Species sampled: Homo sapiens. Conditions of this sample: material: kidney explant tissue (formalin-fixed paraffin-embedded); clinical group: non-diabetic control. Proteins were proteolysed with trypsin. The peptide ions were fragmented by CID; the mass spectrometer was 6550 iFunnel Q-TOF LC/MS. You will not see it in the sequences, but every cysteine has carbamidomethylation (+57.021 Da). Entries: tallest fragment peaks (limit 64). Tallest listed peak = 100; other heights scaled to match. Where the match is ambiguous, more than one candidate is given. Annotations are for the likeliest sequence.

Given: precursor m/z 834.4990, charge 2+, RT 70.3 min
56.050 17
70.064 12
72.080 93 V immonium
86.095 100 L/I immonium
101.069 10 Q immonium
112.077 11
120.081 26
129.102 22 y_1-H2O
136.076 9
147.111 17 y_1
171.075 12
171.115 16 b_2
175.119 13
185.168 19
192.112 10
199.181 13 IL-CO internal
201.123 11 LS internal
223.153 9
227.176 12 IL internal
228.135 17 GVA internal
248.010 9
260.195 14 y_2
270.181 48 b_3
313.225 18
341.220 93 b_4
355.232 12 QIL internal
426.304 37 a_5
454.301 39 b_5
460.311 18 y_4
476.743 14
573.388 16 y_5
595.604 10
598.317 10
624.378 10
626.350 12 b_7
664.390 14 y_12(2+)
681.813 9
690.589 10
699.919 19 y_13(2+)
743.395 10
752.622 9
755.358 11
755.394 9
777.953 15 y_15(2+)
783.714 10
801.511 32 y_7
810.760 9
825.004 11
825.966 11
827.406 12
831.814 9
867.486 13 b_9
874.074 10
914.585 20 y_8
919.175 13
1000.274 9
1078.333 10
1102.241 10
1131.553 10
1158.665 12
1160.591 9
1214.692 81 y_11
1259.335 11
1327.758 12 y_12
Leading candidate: IGVAIGDQILDLSIIK
Certainty: firm
PTMs: none
Formula: C76H134N18O23
Calculated mass: 1666.9869 Da
Precursor error: -2.1 ppm
Organism: Homo sapiens
Observed mass: 1666.983 Da
Residues whose order the peaks leave open: G6-D7, L10-D11, S13-I14